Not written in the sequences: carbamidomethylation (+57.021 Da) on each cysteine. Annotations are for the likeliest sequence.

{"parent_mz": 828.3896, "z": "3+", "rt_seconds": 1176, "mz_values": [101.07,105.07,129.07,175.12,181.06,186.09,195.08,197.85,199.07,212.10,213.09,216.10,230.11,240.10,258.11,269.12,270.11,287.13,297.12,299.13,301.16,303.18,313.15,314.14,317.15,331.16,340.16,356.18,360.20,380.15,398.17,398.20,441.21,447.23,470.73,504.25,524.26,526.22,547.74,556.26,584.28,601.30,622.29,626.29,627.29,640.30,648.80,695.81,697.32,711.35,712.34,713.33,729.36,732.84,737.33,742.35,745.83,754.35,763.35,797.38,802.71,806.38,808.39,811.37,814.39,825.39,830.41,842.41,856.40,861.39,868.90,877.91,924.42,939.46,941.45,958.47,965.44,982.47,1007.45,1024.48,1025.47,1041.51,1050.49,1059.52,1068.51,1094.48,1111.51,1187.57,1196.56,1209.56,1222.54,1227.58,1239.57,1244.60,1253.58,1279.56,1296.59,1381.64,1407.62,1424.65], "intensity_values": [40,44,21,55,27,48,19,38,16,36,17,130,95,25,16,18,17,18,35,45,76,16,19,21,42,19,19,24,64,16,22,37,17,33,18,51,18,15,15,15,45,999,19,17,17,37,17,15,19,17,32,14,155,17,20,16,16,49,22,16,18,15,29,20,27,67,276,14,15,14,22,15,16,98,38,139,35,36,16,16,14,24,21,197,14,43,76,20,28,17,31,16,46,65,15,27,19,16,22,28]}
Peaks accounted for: 175.12 y1; 303.18 y2; 360.20 y3; 447.23 y4; 504.25 y5; 601.30 y6; 301.16 y6^2; 729.36 y7; 830.41 y8; 958.47 y9; 1059.52 y10; 1187.57 y11; 1244.60 y12; 216.10 b2; 317.15 b3; 640.30 b6; 697.32 b7; 754.35 b8; 825.39 b9; 982.47 b10; 1111.51 b11; 556.26 b11^2; 1239.57 b12; 1296.59 b13; 648.80 b13^2; 1424.65 b14; 763.35 b15^2; 877.91 b17^2; 584.28 y6-17; 711.35 y7-18; 712.34 y7-17; 356.18 y7-18^2; 941.45 y9-17; 470.73 y9-18^2; 1041.51 y10-18; 1227.58 y12-17; 742.35 y14-18^2; 856.40 y16-18^2; 1025.47 y20-18^2; 199.07 b2-17; 299.13 b3-18; 398.20 b4-18; 622.29 b6-18; 340.16 b7-18^2; 737.33 b8-17; 965.44 b10-17; 1094.48 b11-17; 547.74 b11-17^2; 1222.54 b12-17; 1279.56 b13-17; 1407.62 b14-17; 868.90 b17-18^2; 129.07 GA internal; 186.09 QG internal; 212.10 QT-18 internal; 230.11 QT internal; 240.10 EQ-18 internal; 258.11 EQ internal; 269.12 R(cit)E-18 internal; 287.13 R(cit)E internal; 313.15 TQT-18 internal; 314.14 QGQ internal; 331.16 TQT internal; 101.07 imm(Q)
Likeliest peptide: SQTVSHGGAR(cit)EQGQTQTQPGSGQR
Chance of being right: 99%
Other candidates: none close
Mods: citrullination on R10
Mass error: -3.0 ppm
Bonds covered: 20 of 23
Organism: Homo sapiens

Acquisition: Taxonomy: Homo sapiens. Sample conditions: material: saliva; clinical group: healthy; fraction: 7. Proteolysis was carried out with trypsin. Frag. method: HCD.